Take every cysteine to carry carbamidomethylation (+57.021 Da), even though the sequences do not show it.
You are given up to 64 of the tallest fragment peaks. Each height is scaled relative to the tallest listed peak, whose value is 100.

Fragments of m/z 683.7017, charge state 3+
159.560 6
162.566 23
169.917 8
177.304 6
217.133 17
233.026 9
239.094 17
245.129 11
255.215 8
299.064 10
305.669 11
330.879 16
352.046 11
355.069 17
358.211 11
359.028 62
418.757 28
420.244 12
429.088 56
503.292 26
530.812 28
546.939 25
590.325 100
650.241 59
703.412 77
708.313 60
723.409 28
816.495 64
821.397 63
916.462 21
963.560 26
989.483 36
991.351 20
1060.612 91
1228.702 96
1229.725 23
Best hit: KAS(+79.97)GGNLLPAPFLLSSGLAR
Confidence in the match: high, 90%
Runners-up: none
Theoretical neutral mass: 2048.0820 Da; Intensity explained: 65%; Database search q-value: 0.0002; Source protein: Potassium/sodium hyperpolarization-activated cyclic nucleotide-gated channel 3 (LOC113115822, A0A6P6R146); Observed mass: 2048.083 Da
Peak assignments:
159.560 6 n/a
162.566 23 n/a
169.917 8 n/a
177.304 6 n/a
217.133 17 internal PF-CO
233.026 9 n/a
239.094 17 n/a
245.129 11 internal PF
255.215 8 n/a
299.064 10 n/a
305.669 11 b7-H3PO4(2+)
330.879 16 n/a
352.046 11 n/a
355.069 17 n/a
358.211 11 internal PFL
359.028 62 n/a
418.757 28 n/a
420.244 12 n/a
429.088 56 n/a
503.292 26 y5
530.812 28 y10(2+)
546.939 25 n/a
590.325 100 y6
650.241 59 n/a
703.412 77 y7
708.313 60 b7
723.409 28 b8-H3PO4
816.495 64 y8
821.397 63 b8
916.462 21 y18-H2O(2+)
963.560 26 y9
989.483 36 b10
991.351 20 n/a
1060.612 91 y10
1228.702 96 y12
1229.725 23 n/a

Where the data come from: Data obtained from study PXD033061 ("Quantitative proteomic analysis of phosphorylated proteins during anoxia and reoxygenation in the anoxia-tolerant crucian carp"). The sample originates from Carassius carassius. Experimental condition: material: brain; extract: phosphopeptides (TiO2 enrichment). The proteins had been digested by trypsin. Instrument: Q Exactive.